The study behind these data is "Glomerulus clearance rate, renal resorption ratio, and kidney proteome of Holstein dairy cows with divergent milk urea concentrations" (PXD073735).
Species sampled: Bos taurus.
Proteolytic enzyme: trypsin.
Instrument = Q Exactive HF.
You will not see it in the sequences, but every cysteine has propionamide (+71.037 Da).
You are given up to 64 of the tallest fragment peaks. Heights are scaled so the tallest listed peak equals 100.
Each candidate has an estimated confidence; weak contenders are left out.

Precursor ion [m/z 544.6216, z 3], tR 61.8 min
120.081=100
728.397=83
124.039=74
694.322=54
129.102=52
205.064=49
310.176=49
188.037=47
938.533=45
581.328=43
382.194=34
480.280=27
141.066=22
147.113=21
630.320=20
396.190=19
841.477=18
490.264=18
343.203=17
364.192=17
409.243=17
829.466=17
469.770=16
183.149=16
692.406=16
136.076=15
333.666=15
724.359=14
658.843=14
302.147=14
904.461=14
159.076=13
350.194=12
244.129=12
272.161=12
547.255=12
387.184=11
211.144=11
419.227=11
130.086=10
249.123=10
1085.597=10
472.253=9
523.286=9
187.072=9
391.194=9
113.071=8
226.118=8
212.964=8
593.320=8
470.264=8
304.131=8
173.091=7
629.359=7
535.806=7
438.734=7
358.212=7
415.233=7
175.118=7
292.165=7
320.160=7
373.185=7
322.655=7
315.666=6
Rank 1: GM[Oxidation]VDKFPLFTAVYK
Conf.: very high
Modifications: oxidation on M2 | Formula: C78H118N16O20S | Monoisotopic mass: 1630.8429 Da | Precursor error: +0.0 ppm | Bonds covered: 11 of 13 | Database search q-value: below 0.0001 | Taxon: Bos taurus | Measured neutral mass: 1630.843 Da | Order taken from the database: G1-M2, D4-K5
Peak labels:
120.081=100 imm(F)
728.397=83 y6
124.039=74 ?
694.322=54 b6
129.102=52 y1-H2O
205.064=49 b2
310.176=49 y2
188.037=47 ?
938.533=45 y8
581.328=43 y5
382.194=34 ?
480.280=27 y4
141.066=22 b2-CH4SO
147.113=21 y1
630.320=20 b6-CH4SO
396.190=19 b7 2+
841.477=18 y7
490.264=18 int(VDKF)
343.203=17 ?
364.192=17 ?
409.243=17 y3
829.466=17 ?
469.770=16 y8 2+
183.149=16 int(PL-CO)
692.406=16 ?
136.076=15 imm(Y)
333.666=15 ?
724.359=14 ?
658.843=14 ?
302.147=14 int(FTA-H2O)
904.461=14 b8
159.076=13 ?
350.194=12 ?
244.129=12 int(DK)
272.161=12 int(TAV)
547.255=12 b5
387.184=11 b7-H2O 2+
211.144=11 int(PL)
419.227=11 int(FTAV)
130.086=10 y1-NH3
249.123=10 int(FT)
1085.597=10 y9
472.253=9 ?
523.286=9 precursor-CH4SO 3+
187.072=9 ?
391.194=9 int(DKF)
113.071=8 ?
226.118=8 ?
212.964=8 ?
593.320=8 ?
470.264=8 ?
304.131=8 b3
173.091=7 int(TA)
629.359=7 ?
535.806=7 ?
438.734=7 ?
358.212=7 int(FPL)
415.233=7 ?
175.118=7 ?
292.165=7 y2-H2O
320.160=7 int(FTA)
373.185=7 ?
322.655=7 ?
315.666=6 ?